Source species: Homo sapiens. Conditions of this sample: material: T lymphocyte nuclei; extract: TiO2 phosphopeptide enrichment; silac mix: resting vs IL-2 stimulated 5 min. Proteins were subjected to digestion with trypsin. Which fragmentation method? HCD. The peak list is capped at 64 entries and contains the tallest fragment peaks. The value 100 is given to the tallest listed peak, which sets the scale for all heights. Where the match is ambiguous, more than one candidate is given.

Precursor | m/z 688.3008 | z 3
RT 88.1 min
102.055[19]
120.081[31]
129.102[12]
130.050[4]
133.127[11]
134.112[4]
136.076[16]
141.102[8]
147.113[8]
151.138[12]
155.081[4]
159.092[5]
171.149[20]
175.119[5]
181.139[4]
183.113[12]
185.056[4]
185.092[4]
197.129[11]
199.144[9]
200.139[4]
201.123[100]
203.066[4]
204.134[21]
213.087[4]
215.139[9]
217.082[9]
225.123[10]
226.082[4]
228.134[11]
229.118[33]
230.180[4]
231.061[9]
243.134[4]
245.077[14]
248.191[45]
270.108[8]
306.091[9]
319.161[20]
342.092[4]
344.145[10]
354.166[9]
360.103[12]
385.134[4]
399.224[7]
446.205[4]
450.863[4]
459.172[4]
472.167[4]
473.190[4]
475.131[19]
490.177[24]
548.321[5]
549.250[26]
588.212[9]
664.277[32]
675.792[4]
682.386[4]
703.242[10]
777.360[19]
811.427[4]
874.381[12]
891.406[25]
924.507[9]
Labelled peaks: y1 at 147.113, y2 at 204.134, y3 at 319.161, y5 at 549.250, y6 at 664.277, y7 at 777.360, y8 at 891.406, y8++ at 446.205, b2 at 229.118, b3 at 344.145, b4 at 459.172, b5 at 588.212, b6 at 703.242, y1-H2O at 129.102, y8-NH3 at 874.381, a2 at 201.123, internal-NL-CO at 200.139, internal-DD-CO at 203.066, internal-LE-CO at 215.139, internal-DT at 217.082, internal-LE-H2O at 225.123, internal-NL at 228.134, internal-DD at 231.061, internal-LE at 243.134, internal-DE at 245.077, internal-DDE-H2O at 342.092, internal-DDE at 360.103, internal-LDDE at 473.190, internal-DDED at 475.131, immonium E at 102.055
Ranking:
#1 DLDDEDLENLNLDTEDGK: 99%
Modifications: none
Chemical formula: C83H131N21O40
Calculated mass: 2061.8862 Da
Precursor error: -2.7 ppm
Intensity explained: 60%
Organism: Homo sapiens
Observed mass: 2061.881 Da
Residues whose order the peaks leave open: D1-L2, L7-L10, T14-E15